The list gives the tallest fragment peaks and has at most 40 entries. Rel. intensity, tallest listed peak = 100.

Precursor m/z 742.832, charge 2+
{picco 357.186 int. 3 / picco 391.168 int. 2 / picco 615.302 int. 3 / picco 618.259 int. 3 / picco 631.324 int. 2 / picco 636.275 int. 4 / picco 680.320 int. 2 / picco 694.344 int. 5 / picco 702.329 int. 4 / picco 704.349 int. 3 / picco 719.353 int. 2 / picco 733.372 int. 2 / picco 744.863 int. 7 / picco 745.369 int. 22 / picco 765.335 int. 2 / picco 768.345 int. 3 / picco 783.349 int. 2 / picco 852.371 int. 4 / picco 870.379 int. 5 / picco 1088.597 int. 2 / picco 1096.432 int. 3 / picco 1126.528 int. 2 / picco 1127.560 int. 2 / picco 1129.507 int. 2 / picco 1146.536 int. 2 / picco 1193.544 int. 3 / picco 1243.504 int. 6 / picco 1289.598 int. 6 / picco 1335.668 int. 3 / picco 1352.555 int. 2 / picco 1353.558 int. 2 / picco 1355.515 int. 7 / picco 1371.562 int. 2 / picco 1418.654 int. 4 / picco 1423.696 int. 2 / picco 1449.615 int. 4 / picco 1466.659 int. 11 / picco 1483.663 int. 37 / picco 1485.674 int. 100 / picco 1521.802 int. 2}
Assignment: IQFN(-nh3)ESFAEM(ox)NR (35%); else another sequence or form (65%)
Observed mass: 1483.649 Da
Peaks accounted for: y(5)-H2O (618.259); y(5) (636.275); y(6)-H2O (765.335); y(6) (783.349); y(7)-H2O (852.371); y(7) (870.379); y(9) (1096.432); y(10) (1243.504); y(11)-H2O (1353.558); y(11) (1371.562)

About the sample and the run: Derived from Mus musculus. Experimental condition: extract: BONCAT-labelled protein enrichment (DBCO beads). Enzyme used for proteolysis: trypsin. For these measurements the instrument was timsTOF Pro.